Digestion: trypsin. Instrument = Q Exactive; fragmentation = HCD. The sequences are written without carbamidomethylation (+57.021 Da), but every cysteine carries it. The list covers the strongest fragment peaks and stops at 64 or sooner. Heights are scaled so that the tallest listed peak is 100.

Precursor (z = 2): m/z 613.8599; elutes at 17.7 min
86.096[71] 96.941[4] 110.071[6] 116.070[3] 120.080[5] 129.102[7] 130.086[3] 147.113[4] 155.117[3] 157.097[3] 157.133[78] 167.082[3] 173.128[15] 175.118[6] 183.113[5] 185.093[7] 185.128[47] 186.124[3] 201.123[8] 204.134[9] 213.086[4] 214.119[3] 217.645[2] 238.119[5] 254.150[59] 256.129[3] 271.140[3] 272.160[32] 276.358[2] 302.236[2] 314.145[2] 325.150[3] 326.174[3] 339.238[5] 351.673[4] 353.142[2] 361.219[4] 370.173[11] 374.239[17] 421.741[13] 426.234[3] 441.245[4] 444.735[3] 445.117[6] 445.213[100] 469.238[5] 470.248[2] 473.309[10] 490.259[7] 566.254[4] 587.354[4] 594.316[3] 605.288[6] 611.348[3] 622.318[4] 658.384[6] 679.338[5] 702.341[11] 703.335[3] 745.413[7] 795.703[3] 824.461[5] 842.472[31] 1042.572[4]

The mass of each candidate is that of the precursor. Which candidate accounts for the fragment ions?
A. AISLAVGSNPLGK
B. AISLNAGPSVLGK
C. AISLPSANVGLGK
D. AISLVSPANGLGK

The answer is AISLPSANVGLGK, option C.

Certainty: 99%
Annotation: y1+ = 147.113; y2+ = 204.134; y4+ = 374.239; y5+ = 473.309; y6+ = 587.354; y7+ = 658.384; y8+ = 745.413; y9+ = 842.472; y9++ = 421.741; b2+ = 185.128; b3+ = 272.160; y1-H2O+ = 129.102; y1-NH3+ = 130.086; y2-H2O+ = 186.124; y9-H2O+ = 824.461; b3-H2O+ = 254.150; a2+ = 157.133; internal VG = 157.097; internal PS-H2O = 167.082; internal IS-CO = 173.128; internal IS-H2O = 183.113; internal PS = 185.093; internal IS = 201.123; internal NV = 214.119; internal PSA-H2O = 238.119; internal PSA = 256.129; internal NVG = 271.140; internal PSAN = 370.173; internal PSANV = 469.238; L/I immonium = 86.096